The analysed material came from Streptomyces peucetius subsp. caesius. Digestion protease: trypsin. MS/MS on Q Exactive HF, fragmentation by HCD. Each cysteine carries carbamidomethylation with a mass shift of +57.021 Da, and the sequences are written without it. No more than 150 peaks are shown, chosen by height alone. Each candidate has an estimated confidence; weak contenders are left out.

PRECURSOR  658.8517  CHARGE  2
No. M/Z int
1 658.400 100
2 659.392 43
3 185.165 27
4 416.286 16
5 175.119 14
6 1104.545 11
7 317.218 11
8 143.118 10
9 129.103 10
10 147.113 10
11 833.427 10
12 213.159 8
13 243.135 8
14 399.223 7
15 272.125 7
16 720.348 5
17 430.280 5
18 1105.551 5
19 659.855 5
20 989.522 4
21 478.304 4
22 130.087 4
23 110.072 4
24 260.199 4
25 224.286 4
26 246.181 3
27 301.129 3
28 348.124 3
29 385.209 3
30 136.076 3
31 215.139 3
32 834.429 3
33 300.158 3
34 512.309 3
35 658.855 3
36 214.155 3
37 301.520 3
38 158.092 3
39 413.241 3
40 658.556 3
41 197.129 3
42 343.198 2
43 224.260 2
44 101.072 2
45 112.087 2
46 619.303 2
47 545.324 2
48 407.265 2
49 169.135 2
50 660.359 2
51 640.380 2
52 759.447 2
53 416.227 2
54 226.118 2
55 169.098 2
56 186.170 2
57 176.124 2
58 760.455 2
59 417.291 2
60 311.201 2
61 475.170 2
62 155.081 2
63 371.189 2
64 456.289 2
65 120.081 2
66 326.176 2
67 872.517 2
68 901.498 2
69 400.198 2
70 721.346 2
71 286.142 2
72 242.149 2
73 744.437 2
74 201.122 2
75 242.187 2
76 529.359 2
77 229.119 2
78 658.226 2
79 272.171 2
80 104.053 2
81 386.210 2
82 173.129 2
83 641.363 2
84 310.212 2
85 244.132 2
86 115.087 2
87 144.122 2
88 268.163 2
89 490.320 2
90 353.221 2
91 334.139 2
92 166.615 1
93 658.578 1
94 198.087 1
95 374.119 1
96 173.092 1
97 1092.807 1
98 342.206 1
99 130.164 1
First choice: IVDGVITEEDVK
Probability: 99%
Competing matches: none
PTMs: none; Theoretical neutral mass: 1315.6871 Da; Precursor mass error: +1.3 ppm; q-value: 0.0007
Annotated peaks: 185.165 [a2], 1104.545 [y10], 129.103 [y1-H2O], 147.113 [y1], 833.427 [y7], 213.159 [b2], 272.125 [VDG internal], 720.348 [y6], 1105.551 [y10 13C], 989.522 [y9], 130.087 [y1-NH3], 246.181 [y2], 385.209 [b4], 834.429 [y7 13C], 658.855 [precursor++], 343.198 [y3-H2O], 619.303 [y5], 186.170 [a2 13C], 475.170 [TEED internal], 721.346 [y6 13C], 386.210 [b4 13C], 374.119 [EED internal]